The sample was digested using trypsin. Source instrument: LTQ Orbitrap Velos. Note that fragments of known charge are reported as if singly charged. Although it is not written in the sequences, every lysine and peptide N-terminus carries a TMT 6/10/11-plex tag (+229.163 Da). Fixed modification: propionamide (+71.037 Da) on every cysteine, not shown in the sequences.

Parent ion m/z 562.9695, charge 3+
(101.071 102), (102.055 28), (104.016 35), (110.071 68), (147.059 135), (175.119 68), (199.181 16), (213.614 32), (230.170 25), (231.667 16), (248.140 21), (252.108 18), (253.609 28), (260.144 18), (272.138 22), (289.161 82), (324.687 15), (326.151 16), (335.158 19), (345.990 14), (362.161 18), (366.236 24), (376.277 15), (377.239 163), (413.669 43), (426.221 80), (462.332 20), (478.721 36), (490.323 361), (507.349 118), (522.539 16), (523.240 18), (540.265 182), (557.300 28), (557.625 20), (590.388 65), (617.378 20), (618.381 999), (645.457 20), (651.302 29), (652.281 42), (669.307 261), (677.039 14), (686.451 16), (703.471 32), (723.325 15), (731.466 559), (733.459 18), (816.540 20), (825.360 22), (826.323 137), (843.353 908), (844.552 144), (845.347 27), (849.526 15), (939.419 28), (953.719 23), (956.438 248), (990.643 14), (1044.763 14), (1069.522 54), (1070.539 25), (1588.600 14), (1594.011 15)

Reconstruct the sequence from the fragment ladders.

Taking the precursor at m/z 562.9695 with its charge of 3+, we get a neutral mass of 1685.887 Da.

y ladder from the C-terminus, baseline water + proton = 19.018:
y1 175.119: +156.101 = R
y2 289.161: +114.042 = N
y3 426.221: +137.060 = H
y4 540.265: +114.044 = N
y5 669.307: +129.042 = E
y6 843.353: +174.046 = C(+71.04)
y7 956.438: +113.085 = L/I
y8 1069.522: +113.084 = L/I
Delta mass, final y ion to intact peptide (MH+): 617.37 = an unread stretch

In the b series, reading runs from the N-terminus and begins at a proton (1.007):
b1 377.239: +376.232 = F with the terminal +229.16
b2 490.323: +113.084 = L/I
b3 618.381: +128.058 = Q
b4 731.466: +113.085 = L/I
b5 844.552: +113.086 = L/I

The peptide assignment is FLQLLCENHNR, for which the calculated mass is 1685.887 Da. The steps do not tell L from I, so the letters chosen there are not shown by the ladders.

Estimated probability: 99%
Annotation: [(101.071, "Imm-Q"), (102.055, "Imm-E"), (110.071, "Imm-H"), (175.119, "y1"), (213.614, "y3^2+"), (230.170, "tag ion"), (252.108, "int NH"), (272.138, "y2-17"), (289.161, "y2"), (326.151, "y5-18^2+"), (335.158, "y5^2+"), (377.239, "b1"), (413.669, "y6-17^2+"), (426.221, "y3"), (462.332, "a2"), (478.721, "y7^2+"), (490.323, "b2"), (523.240, "y4-17"), (540.265, "y4"), (557.300, "p-17^3+"), (590.388, "a3"), (618.381, "b3"), (651.302, "y5-18"), (652.281, "y5-17"), (669.307, "y5"), (703.471, "a4"), (731.466, "b4"), (826.323, "y6-17"), (843.353, "y6"), (844.552, "b5"), (939.419, "y7-17"), (956.438, "y7"), (1069.522, "y8")]